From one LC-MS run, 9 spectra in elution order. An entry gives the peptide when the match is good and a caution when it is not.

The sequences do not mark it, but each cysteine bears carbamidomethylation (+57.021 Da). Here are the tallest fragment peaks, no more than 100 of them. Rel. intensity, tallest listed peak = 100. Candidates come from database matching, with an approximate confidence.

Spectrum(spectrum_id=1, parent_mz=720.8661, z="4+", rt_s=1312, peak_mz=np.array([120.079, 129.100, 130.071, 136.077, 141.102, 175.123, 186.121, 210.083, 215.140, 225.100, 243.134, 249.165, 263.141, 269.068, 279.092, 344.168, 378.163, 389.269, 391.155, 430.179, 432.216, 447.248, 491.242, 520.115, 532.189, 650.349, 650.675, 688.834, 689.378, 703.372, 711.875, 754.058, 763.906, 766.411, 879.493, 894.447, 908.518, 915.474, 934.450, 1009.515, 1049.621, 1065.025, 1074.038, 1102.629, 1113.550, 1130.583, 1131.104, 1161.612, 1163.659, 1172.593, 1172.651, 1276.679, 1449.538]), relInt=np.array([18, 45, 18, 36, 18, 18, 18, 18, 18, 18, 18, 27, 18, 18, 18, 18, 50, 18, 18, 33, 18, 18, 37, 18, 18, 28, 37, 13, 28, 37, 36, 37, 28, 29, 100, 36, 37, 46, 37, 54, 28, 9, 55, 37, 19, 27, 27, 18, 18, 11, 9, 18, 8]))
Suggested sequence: SGVDYVIESTGVFTTKDGAQKHIDGGAK
Posterior probability: 0.60
Fragment assignments: 763.906 y15^2+, 915.474 y18^2+ +GVF, 1009.515 y20^2+ +ST, 1074.038 y21^2+ +E, 1130.583 y22^2+ +I, 754.058 y22^3+, 1065.025 y21-H2O^2+, 378.163 int(VDY), 120.079 immonium F, 136.077 immonium Y

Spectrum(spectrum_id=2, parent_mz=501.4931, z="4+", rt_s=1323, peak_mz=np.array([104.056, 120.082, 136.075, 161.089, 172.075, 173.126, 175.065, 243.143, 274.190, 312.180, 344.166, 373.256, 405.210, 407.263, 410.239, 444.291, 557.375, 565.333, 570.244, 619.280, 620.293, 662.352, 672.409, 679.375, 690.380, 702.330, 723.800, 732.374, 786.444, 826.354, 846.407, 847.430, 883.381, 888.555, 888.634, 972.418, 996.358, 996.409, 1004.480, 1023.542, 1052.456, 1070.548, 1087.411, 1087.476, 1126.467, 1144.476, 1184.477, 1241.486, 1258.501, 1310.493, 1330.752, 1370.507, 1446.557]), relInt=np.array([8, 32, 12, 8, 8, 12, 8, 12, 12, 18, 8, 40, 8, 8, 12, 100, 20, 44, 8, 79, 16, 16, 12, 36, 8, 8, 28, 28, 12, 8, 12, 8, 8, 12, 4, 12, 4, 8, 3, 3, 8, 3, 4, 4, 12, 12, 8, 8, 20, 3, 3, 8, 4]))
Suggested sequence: STNGDTHLGGEDFDIAVVR
Posterior probability: 0.90
Modified residues: none | Mass error: +2.0 ppm | Explained intensity: 36% | Residues the ladder does not order: S1-L8, G10-D12, V18-R19
Fragment assignments: 274.190 y2 +VR, 373.256 y3 +V, 444.291 y4 +A, 557.375 y5 +I, 672.409 y6 +D, 410.239 y7^2+ +F, 826.354 b8, 883.381 b9 +G, 1184.477 b12 +GED, 1446.557 b14 +FD, 723.800 b14^2+, 161.089 a2, 120.082 immonium F

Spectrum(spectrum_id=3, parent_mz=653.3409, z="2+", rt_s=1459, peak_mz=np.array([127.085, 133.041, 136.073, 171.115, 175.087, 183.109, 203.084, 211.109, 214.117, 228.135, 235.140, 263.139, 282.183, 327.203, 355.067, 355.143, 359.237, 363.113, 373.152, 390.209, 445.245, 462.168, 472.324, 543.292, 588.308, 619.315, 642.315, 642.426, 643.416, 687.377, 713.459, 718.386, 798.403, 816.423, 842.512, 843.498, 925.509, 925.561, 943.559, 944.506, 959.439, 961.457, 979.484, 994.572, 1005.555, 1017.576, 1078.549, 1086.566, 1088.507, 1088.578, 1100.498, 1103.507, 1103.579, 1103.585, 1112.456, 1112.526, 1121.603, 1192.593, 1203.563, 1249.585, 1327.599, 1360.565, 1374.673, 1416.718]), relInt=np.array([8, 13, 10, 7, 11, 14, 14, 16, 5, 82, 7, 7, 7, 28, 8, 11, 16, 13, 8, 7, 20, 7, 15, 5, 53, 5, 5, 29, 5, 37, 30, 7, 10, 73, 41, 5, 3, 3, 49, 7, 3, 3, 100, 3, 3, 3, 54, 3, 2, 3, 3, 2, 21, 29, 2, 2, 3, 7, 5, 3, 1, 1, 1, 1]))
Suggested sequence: LNVYEVPTGWK
Posterior probability: 0.90
Modified residues: none | Mass error: -7.1 ppm | Explained intensity: 52% | Residues the ladder does not order: P7-T8, G9-K11
Fragment assignments: 390.209 y3 +GWK, 588.308 y5 +PT, 687.377 y6 +V, 816.423 y7 +E, 979.484 y8 +Y, 1078.549 y9 +V, 1192.593 y10 +N, 228.135 b2 +LN, 327.203 b3 +V, 619.315 b5 +YE, 718.386 b6 +V, 211.109 b2-NH3, 798.403 b7-NH3, 214.117 int(NV), 263.139 int(VY), 136.073 immonium Y

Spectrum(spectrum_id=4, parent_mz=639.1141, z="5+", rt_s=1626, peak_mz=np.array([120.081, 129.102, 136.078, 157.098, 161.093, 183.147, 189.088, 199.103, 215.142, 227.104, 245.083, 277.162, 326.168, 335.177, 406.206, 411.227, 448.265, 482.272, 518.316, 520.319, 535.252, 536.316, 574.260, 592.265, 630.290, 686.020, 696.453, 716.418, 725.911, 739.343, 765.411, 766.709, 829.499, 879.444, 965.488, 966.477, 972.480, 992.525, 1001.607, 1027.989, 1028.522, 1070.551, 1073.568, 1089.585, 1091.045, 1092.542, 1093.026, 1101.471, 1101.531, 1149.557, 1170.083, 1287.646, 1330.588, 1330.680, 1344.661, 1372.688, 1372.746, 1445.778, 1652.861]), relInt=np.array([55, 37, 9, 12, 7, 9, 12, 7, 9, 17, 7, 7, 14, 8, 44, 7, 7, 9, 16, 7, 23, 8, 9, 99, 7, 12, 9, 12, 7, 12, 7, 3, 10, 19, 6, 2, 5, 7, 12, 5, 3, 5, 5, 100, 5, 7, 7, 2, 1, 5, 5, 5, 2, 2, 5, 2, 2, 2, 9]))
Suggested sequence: GVPEVAAEYRDAGKPWVVIGDENFGEGSSR
Posterior probability: 0.60
Fragment assignments: 406.206 y4, 535.252 y5 +E, 592.265 y6 +G, 739.343 y7 +F, 157.098 b2 +GV, 1170.083 b22^2+, 574.260 y6-H2O, 129.102 a2, 227.104 int(PE), 120.081 immonium F, 136.078 immonium Y

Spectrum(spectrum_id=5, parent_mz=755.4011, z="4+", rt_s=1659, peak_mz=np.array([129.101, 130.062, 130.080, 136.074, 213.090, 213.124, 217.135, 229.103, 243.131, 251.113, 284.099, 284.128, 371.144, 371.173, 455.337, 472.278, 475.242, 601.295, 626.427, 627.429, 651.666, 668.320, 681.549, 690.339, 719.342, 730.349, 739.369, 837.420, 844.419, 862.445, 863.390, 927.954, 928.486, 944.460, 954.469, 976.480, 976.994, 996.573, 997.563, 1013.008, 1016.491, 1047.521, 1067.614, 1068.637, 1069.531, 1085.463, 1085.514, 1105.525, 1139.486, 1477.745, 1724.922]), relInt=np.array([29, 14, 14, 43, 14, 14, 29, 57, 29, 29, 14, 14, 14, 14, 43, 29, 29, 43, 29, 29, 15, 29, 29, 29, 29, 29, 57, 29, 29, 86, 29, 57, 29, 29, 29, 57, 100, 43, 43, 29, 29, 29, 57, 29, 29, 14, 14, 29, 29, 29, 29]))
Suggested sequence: KVIITAPSADAPMFVVGVNEDKYTPDLK
Posterior probability: 0.90
Modified residues: none | Mass error: -1.0 ppm | Explained intensity: 33% | Residues the ladder does not order: K1-A6, P7-A9, F14-V15, V16-T24, P25-K28
Fragment assignments: 472.278 y4, 1477.745 y13, 739.369 y13^2+, 862.445 y15^2+ +FV, 927.954 y16^2+ +M, 976.480 y17^2+ +P, 1069.531 y19^2+ +DA, 626.427 b6, 996.573 b10, 1067.614 b11 +A, 129.101 y1-H2O, 136.074 immonium Y

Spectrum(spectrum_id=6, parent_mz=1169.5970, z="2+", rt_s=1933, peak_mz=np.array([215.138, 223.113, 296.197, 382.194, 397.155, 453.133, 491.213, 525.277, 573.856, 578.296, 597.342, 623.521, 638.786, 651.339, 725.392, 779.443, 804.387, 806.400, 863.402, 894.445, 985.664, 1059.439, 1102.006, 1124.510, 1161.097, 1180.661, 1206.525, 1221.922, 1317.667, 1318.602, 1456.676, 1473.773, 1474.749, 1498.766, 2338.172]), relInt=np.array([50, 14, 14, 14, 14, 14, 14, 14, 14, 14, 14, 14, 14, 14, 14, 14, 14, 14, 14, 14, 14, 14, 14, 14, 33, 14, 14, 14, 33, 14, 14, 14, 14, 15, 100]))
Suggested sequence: TIVWNGPPGVFEFDKFAQGTK
Posterior probability: 0.60
Fragment assignments: 651.339 y6, 779.443 y7 +K, 1317.667 y11, 215.138 b2 +TI, 296.197 b3-H2O, 1161.097 parent-NH3^2+, 2338.172 parent

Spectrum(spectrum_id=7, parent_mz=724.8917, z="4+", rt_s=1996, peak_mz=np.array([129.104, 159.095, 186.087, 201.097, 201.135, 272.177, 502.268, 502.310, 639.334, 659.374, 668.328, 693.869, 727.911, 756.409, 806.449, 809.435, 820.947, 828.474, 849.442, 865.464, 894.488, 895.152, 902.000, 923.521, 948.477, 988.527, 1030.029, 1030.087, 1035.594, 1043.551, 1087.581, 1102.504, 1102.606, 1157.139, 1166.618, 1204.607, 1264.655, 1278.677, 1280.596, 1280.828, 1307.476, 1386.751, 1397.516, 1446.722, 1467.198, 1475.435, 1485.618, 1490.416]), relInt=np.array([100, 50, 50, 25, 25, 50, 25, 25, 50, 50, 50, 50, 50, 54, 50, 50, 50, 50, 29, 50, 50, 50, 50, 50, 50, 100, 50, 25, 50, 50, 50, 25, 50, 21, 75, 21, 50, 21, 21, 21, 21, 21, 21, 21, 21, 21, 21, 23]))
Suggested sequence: KLTWLANTDDKVPVDLVDFDHLITK
Posterior probability: 0.60
Fragment assignments: 988.527 y8, 1087.581 y9 +V, 756.409 y13^2+, 639.334 y22^4+, 1043.551 b9

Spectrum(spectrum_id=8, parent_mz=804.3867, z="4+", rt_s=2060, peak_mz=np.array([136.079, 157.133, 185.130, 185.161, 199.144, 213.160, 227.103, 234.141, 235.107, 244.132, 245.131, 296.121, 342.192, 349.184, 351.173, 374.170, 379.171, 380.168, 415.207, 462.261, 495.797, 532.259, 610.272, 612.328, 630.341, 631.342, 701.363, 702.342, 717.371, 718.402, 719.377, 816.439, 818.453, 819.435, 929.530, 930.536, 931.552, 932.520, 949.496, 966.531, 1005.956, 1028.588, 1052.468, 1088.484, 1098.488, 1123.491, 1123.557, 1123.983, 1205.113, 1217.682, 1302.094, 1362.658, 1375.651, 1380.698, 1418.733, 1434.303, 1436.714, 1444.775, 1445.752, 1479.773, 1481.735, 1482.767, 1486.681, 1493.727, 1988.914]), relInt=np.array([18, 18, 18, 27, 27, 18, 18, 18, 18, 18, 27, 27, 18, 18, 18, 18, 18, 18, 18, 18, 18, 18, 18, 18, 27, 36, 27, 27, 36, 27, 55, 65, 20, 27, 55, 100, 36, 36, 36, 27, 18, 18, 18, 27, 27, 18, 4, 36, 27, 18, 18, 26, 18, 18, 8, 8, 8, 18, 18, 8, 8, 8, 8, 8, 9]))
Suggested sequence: VVAINDPFIAADYASYMFKYDSTHGQYK
Posterior probability: 0.60
Fragment assignments: 1098.488 y9, 1052.468 y17^2+, 1123.491 y19^2+ +AA, 1302.094 y22^2+ +PFI, 199.144 b2 +VV, 612.328 b6, 1988.914 b18, 1486.681 y12-H2O, 136.079 immonium Y, 1123.983 y19^2+ iso1
Further peaks fit a co-eluting peptide: LASNVSFVFPESTVIVSPALDSK (3+, m/z 803.10): 630.341 y6, 717.371 y7, 816.439 y8, 929.530 y9, 1028.588 y10

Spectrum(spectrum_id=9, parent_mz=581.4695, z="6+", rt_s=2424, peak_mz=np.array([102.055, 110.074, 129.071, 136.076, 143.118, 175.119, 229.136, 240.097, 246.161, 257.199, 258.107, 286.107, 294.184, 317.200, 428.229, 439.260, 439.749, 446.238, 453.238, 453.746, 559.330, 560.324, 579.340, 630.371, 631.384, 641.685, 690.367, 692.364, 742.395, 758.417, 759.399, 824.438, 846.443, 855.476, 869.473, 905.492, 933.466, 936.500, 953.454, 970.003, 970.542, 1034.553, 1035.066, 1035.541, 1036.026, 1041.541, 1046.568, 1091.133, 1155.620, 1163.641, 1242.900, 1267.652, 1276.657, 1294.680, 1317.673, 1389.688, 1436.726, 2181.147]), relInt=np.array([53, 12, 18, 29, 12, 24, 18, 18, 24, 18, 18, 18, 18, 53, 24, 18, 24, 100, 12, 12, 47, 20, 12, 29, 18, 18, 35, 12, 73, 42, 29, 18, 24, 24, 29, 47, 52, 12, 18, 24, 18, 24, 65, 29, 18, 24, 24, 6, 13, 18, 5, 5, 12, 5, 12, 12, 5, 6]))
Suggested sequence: KKASVDEFPLCIHLVSNELEQLSSEALEAAR
Posterior probability: 0.90
Modified residues: only the fixed ones | Mass error: +0.5 ppm | Explained intensity: 51% | Residues the ladder does not order: A3-E7, P9-V15, S16-N17
Fragment assignments: 175.119 y1 +R, 246.161 y2 +A, 317.200 y3 +A, 446.238 y4 +E, 559.330 y5 +L, 630.371 y6 +A, 759.399 y7 +E, 846.443 y8 +S, 933.466 y9 +S, 1046.568 y10 +L, 257.199 b2 +KK, 758.417 b7, 905.492 b8 +F, 453.238 b8^2+, 869.473 b15^2+, 970.003 b17^2+ +SN, 1034.553 b18^2+ +E, 2181.147 b19 +L, 1155.620 b20^2+ +E, 428.229 y4-H2O, 1267.652 b22-NH3^2+, 102.055 immonium E, 110.074 immonium H

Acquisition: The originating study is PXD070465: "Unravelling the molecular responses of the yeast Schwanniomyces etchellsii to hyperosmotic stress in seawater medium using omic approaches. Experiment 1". Sample conditions: organism: Schwanniomyces etchellsii; strain: CECT 11406; material: yeast cells. The protein sample was treated with trypsin for digestion. Analysis was carried out on TripleTOF 6600+.